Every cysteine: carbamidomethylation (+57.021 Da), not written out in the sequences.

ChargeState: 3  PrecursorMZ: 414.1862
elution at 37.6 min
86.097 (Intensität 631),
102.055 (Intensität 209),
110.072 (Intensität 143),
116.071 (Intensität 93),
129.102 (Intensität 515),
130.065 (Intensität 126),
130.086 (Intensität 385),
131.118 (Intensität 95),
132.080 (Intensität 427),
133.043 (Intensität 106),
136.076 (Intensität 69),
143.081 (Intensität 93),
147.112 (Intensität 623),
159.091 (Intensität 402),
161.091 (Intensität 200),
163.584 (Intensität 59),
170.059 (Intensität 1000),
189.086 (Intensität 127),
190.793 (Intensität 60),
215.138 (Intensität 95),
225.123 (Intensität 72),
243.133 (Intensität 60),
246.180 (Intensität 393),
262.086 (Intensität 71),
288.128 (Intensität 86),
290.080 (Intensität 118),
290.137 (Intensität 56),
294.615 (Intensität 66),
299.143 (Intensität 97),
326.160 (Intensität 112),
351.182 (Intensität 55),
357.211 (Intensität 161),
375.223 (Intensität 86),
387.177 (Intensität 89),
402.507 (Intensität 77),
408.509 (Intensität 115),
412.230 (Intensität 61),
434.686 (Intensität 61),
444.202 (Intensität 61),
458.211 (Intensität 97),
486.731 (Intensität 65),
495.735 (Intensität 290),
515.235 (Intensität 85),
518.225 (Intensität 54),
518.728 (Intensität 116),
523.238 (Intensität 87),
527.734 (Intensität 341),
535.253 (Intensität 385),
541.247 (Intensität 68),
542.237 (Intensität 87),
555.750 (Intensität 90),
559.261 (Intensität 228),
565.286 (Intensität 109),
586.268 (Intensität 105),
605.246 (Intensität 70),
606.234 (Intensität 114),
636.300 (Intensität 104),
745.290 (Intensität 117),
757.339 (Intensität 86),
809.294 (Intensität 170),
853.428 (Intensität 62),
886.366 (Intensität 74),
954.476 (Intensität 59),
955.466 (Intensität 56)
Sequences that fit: {"WRDM(ox)TCEVK": 0.99}
Mods: oxidation on M4; Intensity explained: 45%; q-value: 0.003; Protein: Regenerating islet-derived protein 3-beta (Reg3b, P35230); Protein positions: 158-166; Residues whose order the peaks leave open: R2-D3
Fragment annotation: 102.055 (immonium E); 129.102 (y1-H2O); 130.086 (y1-NH3); 133.043 (immonium C(cam)); 147.112 (y1); 159.091 (immonium W); 163.584 (b2-NH3++); 246.180 (y2); 294.615 (b4-NH3++); 326.160 (b2-NH3); 357.211 (y3-H2O); 375.223 (y3); 408.509 (prec-NH3+++); 458.211 (b3); 495.735 (y8-CH4SO++); 518.225 (y4-NH3); 518.728 (y8-H2O++); 527.734 (y8++); 535.253 (y4); 541.247 (b4-CH4SO); 605.246 (b4); 636.300 (y5)

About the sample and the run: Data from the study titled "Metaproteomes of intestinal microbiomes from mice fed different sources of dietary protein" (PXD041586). Conditions of this sample: strain: C57BL/6J; material: feces; treatment: 20% casein protein diet. Protease: trypsin. Instrument: Q Exactive HF, HCD.